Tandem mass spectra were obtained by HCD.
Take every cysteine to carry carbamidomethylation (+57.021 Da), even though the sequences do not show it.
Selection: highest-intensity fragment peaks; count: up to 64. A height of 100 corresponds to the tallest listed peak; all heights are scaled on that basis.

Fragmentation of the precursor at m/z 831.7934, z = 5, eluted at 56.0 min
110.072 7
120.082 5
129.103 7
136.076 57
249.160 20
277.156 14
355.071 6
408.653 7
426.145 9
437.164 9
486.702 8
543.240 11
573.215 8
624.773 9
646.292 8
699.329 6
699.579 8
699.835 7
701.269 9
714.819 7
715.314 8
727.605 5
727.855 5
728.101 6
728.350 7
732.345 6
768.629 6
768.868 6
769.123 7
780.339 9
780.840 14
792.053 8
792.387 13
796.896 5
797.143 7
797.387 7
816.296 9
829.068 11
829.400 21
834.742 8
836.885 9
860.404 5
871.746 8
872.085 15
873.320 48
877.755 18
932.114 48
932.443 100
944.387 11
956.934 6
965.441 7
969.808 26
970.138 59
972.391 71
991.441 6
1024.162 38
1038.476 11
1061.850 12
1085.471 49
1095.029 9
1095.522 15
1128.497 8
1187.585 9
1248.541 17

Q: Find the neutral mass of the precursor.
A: First m/z − 1.00728, then × 5: 4153.931 Da.

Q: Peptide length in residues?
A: Residue count: 32.

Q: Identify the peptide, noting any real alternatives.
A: [Acetyl]-MHDFQDGVLYLYEQGKLFQQIMHYHMQHEQYR
Assignment confidence: very high

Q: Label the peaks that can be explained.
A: 110.072 = immonium H | 120.082 = immonium F | 136.076 = immonium Y | 249.160 = internal-LY-CO | 277.156 = internal-LY | 408.653 = b6 2+ | 426.145 = b3 | 437.164 = b7 2+ | 486.702 = b8 2+ | 543.240 = b9 2+ | 573.215 = b4 | 624.773 = b10 2+ | 646.292 = y9 2+ | 701.269 = b5 | 714.819 = y10 2+ | 715.314 = y5-NH3 | 732.345 = y5 | 780.339 = y11 2+ | 780.840 = y11 2+ iso1 | 792.053 = y18 3+ | 792.387 = y18 3+ iso1 | 816.296 = b6 | 834.742 = y19 3+ | 836.885 = y12 2+ | 860.404 = y6 | 873.320 = b7 | 877.755 = y20 3+ | 932.114 = y21 3+ | 932.443 = y21 3+ iso1 | 969.808 = y22 3+ | 970.138 = y22 3+ iso1 | 972.391 = b8 | 991.441 = y7 | 1024.162 = y23 3+ | 1038.476 = y15 2+ | 1061.850 = y24 3+ | 1085.471 = b9 | 1095.029 = y16 2+ | 1095.522 = y16 2+ iso1 | 1128.497 = y8 | 1187.585 = y18 2+ | 1248.541 = b10

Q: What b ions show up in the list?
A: b3, b4, b5, b6, b7, b8, b9 and b10.

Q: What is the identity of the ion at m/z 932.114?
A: The signal at m/z 932.114 corresponds to y21 3+, namely the last 21 residues (YEQGKLFQQIMHYHMQHEQYR), charge 3+.

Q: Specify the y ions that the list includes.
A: y5, y6, y7, y8, y9, y10, y11, y12, y15, y16, y18, y19, y20, y21, y22, y23 and y24.